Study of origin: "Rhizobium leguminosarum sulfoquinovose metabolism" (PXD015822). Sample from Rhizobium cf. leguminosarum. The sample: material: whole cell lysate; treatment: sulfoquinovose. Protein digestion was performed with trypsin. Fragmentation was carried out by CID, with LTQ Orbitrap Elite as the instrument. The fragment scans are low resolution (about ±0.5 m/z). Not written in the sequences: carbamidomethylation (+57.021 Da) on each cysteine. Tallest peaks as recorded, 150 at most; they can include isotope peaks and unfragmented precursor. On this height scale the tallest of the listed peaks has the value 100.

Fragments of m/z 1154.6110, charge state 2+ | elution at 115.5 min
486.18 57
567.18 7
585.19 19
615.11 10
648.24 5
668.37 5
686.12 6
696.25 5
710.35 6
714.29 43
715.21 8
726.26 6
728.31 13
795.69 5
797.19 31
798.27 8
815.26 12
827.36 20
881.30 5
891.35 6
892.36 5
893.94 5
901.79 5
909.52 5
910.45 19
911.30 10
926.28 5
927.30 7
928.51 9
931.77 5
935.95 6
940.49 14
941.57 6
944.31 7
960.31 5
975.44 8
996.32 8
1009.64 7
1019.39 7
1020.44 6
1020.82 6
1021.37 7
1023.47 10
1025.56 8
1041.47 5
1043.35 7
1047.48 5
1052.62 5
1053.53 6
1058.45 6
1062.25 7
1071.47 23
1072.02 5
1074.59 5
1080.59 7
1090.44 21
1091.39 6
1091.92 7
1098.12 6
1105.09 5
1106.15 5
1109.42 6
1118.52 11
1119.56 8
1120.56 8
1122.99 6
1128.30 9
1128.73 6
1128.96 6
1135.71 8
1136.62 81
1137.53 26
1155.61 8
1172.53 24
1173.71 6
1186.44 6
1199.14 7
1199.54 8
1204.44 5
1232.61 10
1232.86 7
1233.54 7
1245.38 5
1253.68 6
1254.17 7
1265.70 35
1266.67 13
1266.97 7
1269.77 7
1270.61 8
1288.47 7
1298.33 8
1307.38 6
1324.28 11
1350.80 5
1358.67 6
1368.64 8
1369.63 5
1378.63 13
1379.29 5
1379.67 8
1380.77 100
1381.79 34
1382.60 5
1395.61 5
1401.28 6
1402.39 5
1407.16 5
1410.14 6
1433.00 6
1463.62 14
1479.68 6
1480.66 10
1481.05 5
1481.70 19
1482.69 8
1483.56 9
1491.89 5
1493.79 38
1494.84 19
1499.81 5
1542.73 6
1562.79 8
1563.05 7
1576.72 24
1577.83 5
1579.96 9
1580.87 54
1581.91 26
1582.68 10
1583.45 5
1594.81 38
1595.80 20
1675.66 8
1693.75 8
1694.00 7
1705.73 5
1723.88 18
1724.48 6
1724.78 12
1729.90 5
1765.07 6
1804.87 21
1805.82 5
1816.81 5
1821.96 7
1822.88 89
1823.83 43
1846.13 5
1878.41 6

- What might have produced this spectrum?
  1. DAIEDALSLDEPVLIEVPIEK - very strong, 99%

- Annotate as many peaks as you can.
  486.18,y4
585.19,y5
714.29,y6
827.36,y7
940.49,y8
1136.62,y10
1265.70,y11
1380.77,y12
1493.79,y13
1580.87,y14
1694.00,y15
615.11,b6
728.31,b7
815.26,b8
928.51,b9
1043.35,b10
1172.53,b11
1368.64,b13
1481.70,b14
1594.81,b15
1723.88,b16
1822.88,b17
1562.79,y14-H2O
710.35,b7-H2O
797.19,b8-H2O
910.45,b9-H2O
1463.62,b14-H2O
1576.72,b15-H2O
1705.73,b16-H2O
1804.87,b17-H2O
715.21,y6+i
798.27,b8-H2O+i
911.30,b9-H2O+i
941.57,y8+i
1137.53,y10+i
1173.71,b11+i
1266.67,y11+i
1369.63,b13+i
1381.79,y12+i
1482.69,b14+i
1494.84,y13+i
1577.83,b15-H2O+i
1581.91,y14+i
1595.80,b15+i
1805.82,b17-H2O+i
1823.83,b17+i